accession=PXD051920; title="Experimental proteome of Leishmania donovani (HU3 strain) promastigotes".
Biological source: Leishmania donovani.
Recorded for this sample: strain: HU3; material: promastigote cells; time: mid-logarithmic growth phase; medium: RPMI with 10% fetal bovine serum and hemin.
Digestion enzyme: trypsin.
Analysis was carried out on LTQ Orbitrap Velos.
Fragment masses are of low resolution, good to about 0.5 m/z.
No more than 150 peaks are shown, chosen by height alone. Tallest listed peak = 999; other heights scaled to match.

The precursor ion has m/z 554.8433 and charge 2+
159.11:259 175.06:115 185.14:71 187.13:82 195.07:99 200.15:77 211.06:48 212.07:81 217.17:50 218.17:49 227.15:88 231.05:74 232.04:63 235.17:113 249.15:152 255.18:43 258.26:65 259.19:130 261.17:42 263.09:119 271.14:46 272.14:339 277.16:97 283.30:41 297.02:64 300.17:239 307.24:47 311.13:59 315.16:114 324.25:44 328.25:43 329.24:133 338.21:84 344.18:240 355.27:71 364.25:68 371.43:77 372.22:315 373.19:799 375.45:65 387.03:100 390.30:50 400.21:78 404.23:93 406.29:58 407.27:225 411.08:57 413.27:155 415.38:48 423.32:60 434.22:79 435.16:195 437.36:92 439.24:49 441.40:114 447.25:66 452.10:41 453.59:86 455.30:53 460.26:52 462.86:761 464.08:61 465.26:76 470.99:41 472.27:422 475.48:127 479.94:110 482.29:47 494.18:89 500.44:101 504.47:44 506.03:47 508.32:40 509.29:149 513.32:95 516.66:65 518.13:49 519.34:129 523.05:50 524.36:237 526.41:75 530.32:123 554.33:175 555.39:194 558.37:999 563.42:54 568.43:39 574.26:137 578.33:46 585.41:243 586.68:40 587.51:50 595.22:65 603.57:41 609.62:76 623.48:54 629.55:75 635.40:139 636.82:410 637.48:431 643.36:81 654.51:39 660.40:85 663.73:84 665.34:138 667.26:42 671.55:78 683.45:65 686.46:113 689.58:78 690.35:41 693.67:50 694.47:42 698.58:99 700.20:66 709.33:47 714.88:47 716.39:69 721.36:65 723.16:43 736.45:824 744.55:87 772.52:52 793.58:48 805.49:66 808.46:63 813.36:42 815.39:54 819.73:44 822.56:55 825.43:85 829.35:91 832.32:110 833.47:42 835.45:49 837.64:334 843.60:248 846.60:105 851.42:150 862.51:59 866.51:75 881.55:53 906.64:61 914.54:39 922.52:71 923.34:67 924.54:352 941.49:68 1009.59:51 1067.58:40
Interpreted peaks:
175.06,y1 +R
272.14,y2 +P
373.19,y3 +T
472.27,y4 +V
585.41,y5 +L
698.58,y6 +L
924.54,y8 +PE
462.86,y8 2+
519.34,y9 2+ +L
185.14,b2 +AL
524.36,b5 +PEL
637.48,b6 +L
736.45,b7 +V
837.64,b8 +T
255.18,y2-NH3
455.30,y4-NH3
ID: ALPELLVTPR (prob. 99%)
PTMs: none
Calculated monoisotopic mass: 1107.6652 Da
Error: +6.2 ppm
Explained intensity: 30%
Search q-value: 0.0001
Neutral mass: 1107.672 Da
Order taken from the database: P3-E4